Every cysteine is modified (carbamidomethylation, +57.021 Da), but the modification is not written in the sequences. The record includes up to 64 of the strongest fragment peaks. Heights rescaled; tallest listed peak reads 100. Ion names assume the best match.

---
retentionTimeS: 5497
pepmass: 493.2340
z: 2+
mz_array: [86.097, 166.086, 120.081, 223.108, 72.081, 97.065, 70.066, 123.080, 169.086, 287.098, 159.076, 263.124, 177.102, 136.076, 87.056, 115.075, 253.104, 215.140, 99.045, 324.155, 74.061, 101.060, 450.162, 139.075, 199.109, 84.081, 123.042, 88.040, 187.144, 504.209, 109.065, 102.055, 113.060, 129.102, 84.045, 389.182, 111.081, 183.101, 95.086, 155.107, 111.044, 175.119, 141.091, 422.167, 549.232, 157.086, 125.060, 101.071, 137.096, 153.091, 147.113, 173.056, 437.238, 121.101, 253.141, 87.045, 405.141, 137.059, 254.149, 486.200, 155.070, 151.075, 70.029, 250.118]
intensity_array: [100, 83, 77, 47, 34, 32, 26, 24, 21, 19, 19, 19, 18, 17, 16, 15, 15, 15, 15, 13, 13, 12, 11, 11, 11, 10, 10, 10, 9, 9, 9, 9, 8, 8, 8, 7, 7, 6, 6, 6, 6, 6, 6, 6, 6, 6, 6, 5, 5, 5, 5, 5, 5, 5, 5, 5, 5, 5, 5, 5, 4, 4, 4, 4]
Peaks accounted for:
86.097: Imm-L/I
166.086: y1
120.081: Imm-F
223.108: y2
72.081: Imm-V
287.098: b3
159.076: internal-TG
136.076: Imm-Y
87.056: Imm-N
215.140: internal-LT
324.155: y3
74.061: Imm-T
450.162: b4
88.040: a1
187.144: internal-LT-CO
422.167: a4
549.232: b5
173.056: b2
437.238: y4
Sequence: DGNYVLTGF - 99%
Mods: none | Formula: C45H64N10O15 | Precursor error: -1.8 ppm | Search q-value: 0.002 | Order taken from the database: D1-G2

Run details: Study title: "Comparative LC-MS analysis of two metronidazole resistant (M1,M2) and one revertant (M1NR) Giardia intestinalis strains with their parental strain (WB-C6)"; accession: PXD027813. The sample is from Giardia lamblia ATCC 50803. Sample conditions: material: trophozoite cells; medium: TYI-S-33; strain: WB-C6; genotype: parental, metronidazole sensitive. Proteins were proteolysed with trypsin. Note that the data were acquired on Q Exactive Plus with HCD fragmentation.